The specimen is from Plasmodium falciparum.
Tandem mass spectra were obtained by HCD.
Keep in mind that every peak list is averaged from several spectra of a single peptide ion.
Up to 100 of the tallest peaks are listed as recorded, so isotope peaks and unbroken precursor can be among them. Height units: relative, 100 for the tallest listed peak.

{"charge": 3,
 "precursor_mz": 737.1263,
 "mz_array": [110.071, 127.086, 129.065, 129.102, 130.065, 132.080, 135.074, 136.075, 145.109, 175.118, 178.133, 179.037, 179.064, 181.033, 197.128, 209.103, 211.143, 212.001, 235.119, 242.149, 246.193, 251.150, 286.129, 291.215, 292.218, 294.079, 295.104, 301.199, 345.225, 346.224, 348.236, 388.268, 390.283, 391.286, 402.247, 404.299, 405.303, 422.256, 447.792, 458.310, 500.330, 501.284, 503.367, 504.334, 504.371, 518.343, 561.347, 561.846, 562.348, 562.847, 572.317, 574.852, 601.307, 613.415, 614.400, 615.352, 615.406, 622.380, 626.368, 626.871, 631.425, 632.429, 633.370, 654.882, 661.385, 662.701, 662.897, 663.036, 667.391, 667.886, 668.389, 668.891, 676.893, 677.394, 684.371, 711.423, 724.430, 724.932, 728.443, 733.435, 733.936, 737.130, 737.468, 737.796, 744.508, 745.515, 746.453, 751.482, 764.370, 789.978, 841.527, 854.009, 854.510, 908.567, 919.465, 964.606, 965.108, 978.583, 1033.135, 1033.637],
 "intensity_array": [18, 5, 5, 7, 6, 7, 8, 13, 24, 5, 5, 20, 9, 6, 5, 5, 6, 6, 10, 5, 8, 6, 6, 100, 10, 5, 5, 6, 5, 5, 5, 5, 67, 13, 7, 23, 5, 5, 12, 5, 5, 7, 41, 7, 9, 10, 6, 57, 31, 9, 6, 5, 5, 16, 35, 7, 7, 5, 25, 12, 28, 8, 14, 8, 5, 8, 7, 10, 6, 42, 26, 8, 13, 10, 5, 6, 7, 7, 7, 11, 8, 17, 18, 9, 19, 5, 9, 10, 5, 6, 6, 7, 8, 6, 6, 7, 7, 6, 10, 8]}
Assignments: 291.22: y(1), 390.28: y(2), 503.37: y(3), 631.43: y(4), 744.51: y(5), 964.61: y(14)(2+), 622.38: b(4), 447.79: b(5)(2+), 504.33: b(6)(2+), 561.85: b(7)(2+), 626.37: b(8)(2+), 676.89: b(9)(2+), 733.44: b(10)(2+), 789.98: b(11)(2+), 854.01: b(12)(2+), 613.42: y(4)-18, 614.40: y(4)-17, 667.89: b(9)-18(2+), 724.43: b(10)-18(2+), 737.13: precursor(3+), 242.15: internal IQ, 500.33: internal LNK(itraq4), 615.35: internal NK(itraq4)LD, 110.07: Imm-H, 145.11: cleaved tag, 292.22: y(1) M+1, 391.29: y(2) M+1, 504.37: y(3) M+1, 562.35: b(7)(2+) M+1, 562.85: b(7)(2+) M+2, 615.41: y(4)-17 M+1, 626.87: b(8)(2+) M+1, 632.43: y(4) M+1, 668.39: b(9)-18(2+) M+1, 668.89: b(9)-18(2+) M+2, 677.39: b(9)(2+) M+1, 724.93: b(10)-18(2+) M+1, 733.94: b(10)(2+) M+1, 737.47: precursor(3+) M+1, 737.80: precursor(3+) M+2, 745.52: y(5) M+1, 854.51: b(12)(2+) M+1, 965.11: y(14)(2+) M+1
Match: (itraq4)-HLLNK(itraq4)LDETLIQIVK(itraq4) (almost certain)
Elemental formula: C93[13C]9H177N24[15N]3O26
Share of listed intensity explained: 66%
Backbone bonds with an ion: 12 of 14
Stretches of unproven order: L2-N4